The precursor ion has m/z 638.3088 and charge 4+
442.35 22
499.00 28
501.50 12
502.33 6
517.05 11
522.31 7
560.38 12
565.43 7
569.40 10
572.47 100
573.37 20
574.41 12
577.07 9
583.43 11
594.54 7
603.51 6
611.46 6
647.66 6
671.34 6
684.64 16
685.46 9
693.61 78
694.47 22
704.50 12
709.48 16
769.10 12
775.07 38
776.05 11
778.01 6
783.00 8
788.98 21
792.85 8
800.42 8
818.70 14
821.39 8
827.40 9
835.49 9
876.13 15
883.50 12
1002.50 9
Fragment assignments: 442.35 -> y7++ | 499.00 -> y8++ | 501.50 -> y4 | 572.47 -> y5 | 573.37 -> y5 iso1 | 583.43 -> b10++ | 671.34 -> b6 | 693.61 -> y11++ | 704.50 -> b12++ | 709.48 -> y6 | 769.10 -> b13-H2O++ | 775.07 -> y12++ | 778.01 -> b13++ | 788.98 -> y19+++ | 800.42 -> b7 | 818.70 -> y13++ | 827.40 -> y20+++ | 876.13 -> y14++ | 883.50 -> y7 | 1002.50 -> b9
Candidate: ADARQEEDSYEIFIC[+71.0371]HANVIR
Assignment confidence: 90%
Competing matches: none found
PTMs: propionamide on C15
Molecular formula: C109H168N32O37S
Explained intensity: 70%
Backbone bonds with an ion: 13 of 20
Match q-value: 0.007
Protein match: Serine/threonine-protein phosphatase PGAM5, mitochondrial (Pgam5, Q8BX10)
Protein positions: 214-234
Neutral mass: 2549.206 Da
Order taken from the database: A3-E6, E11-I12, N18-R21

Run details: The study covers Mus musculus and Rattus norvegicus. The sample: material: brain membrane fraction; treatment: affinity purification with anti-NRX1-3; method: Orbitrap Elite, CID top10. Proteins were cut into peptides with trypsin. Fragmented using CID. Fragments were measured at unit resolution, so match them within 0.5 m/z.